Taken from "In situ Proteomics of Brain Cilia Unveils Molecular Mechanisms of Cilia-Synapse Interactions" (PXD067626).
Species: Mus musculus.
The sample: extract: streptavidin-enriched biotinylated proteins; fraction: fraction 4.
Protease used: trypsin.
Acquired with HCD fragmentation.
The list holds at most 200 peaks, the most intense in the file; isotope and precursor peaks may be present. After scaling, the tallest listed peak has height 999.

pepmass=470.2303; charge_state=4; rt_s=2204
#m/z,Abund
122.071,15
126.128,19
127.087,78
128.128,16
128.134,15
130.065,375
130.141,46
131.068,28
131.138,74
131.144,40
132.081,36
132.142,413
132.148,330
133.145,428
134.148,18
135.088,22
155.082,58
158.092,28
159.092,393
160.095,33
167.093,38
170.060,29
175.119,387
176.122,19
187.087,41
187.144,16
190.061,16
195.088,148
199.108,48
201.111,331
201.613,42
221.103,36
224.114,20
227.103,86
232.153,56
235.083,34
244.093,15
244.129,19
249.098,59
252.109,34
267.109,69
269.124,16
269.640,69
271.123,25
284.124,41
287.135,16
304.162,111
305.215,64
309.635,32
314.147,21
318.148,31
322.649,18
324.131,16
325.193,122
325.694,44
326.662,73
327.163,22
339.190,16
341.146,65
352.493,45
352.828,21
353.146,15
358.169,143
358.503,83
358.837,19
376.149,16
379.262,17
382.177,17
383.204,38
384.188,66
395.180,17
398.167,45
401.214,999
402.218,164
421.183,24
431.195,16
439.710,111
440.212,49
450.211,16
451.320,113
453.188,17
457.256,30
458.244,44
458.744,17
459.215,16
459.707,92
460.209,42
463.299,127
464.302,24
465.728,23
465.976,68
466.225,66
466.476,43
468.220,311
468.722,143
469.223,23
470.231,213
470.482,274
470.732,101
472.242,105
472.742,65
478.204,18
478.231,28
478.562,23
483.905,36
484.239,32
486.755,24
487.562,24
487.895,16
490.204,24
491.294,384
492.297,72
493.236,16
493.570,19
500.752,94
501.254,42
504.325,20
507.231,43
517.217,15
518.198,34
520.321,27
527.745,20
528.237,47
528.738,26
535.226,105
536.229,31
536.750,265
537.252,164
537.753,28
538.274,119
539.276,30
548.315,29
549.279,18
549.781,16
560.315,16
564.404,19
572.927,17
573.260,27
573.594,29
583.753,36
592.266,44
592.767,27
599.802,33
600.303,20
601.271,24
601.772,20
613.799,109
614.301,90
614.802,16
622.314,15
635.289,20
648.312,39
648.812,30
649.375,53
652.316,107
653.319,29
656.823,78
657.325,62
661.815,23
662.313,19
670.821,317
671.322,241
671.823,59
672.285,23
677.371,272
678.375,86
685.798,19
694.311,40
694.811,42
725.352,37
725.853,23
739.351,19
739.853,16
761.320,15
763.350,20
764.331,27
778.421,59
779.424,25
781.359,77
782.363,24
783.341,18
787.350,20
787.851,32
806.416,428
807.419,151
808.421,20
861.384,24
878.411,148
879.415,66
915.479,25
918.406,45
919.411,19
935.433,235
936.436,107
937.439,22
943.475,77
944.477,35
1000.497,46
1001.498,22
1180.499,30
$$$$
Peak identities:
y1 175.119
y2 304.162
y3 401.214
y3^2 201.111
y4 538.274
y4^2 269.640
y5 652.316
y5^2 326.662
y6 781.359
y7 878.411
y7^2 439.710
y8 935.433
y8^2 468.220
y9^2 536.750
y9^3 358.169
y10^2 601.271
y11^2 694.311
b1 491.294
b2 677.371
b3 806.416
b4 943.475
b4^2 472.242
b5 1000.497
b5^2 500.752
b6^2 549.279
b7^2 613.799
b8^2 670.821
b9^2 739.351
b9^3 493.236
y1-NH3 158.092
y2-NH3 287.135
y3-H2O 383.204
y3-NH3 384.188
y5-NH3 635.289
y5-NH3^2 318.148
y6-H2O 763.350
y6-NH3 764.331
y6-H2O^2 382.177
y7-NH3 861.384
y7-NH3^2 431.195
y8-NH3 918.406
y8-H2O^2 459.215
y8-NH3^2 459.707
y9-H2O^2 527.745
y9-NH3^2 528.237
y10-H2O^2 592.266
y11-NH3^2 685.798
b8-H2O^2 661.815
a1 463.299
a2 649.375
a3 778.421
a4 915.479
p-H2O^4 465.728
p-NH3^4 465.976
p^4 470.231
internal GP-CO 127.087
internal GP 155.082
internal HG-CO 167.093
internal HG 195.088
internal PE-CO 199.108
internal NH-CO 224.114
internal PE 227.103
internal EN 244.093
internal EH-H2O 249.098
internal NH 252.109
internal EH 267.109
internal GPE 284.124
internal EHG 324.131
internal PEN 341.146
internal GPEN 398.167
internal EHGP 421.183
internal WEH 453.188
internal PENH 478.204
imm. W 159.092
tag ion 305.215
reporter 126.128
reporter 128.128
reporter 128.134
reporter 130.141
reporter 131.138
reporter 131.144
reporter 132.142
reporter 132.148
reporter 133.145
reporter 134.148
imm. W M+1 160.095
y1 M+1 176.122
y3^2 M+1 201.613
y5^2 M+1 327.163
y9^3 M+1 358.503
y9^3 M+2 358.837
y3 M+1 402.218
y7^2 M+1 440.212
y8-NH3^2 M+1 460.209
a1 M+1 464.302
p-NH3^4 M+1 466.225
p-NH3^4 M+2 466.476
y8^2 M+1 468.722
y8^2 M+2 469.223
p^4 M+1 470.482
p^4 M+2 470.732
b4^2 M+1 472.742
b1 M+1 492.297
b9^3 M+1 493.570
b5^2 M+1 501.254
y9-NH3^2 M+1 528.738
y9^2 M+1 537.252
y9^2 M+2 537.753
y4 M+1 539.276
b6^2 M+1 549.781
y10-H2O^2 M+1 592.767
y10^2 M+1 601.772
b7^2 M+1 614.301
b7^2 M+2 614.802
y5 M+1 653.319
b8-H2O^2 M+1 662.313
b8^2 M+1 671.322
b8^2 M+2 671.823
b2 M+1 678.375
y11^2 M+1 694.811
b9^2 M+1 739.853
a3 M+1 779.424
y6 M+1 782.363
b3 M+1 807.419
b3 M+2 808.421
y7 M+1 879.415
y8-NH3 M+1 919.411
y8 M+1 936.436
y8 M+2 937.439
b4 M+1 944.477
b5 M+1 1001.498
Top hit: [+304.2071]-WWEHGPENHPER
How sure: firm, 99%
PTMs: a TMTpro tag on the N-terminus; Chemical formula: C79[13C]7H117N23[15N]2O23; Error: -0.5 ppm; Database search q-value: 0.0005; From protein: Ryanodine receptor 2 (Ryr2, E9Q401); Position in protein: 3248-3259; Order taken from the database: none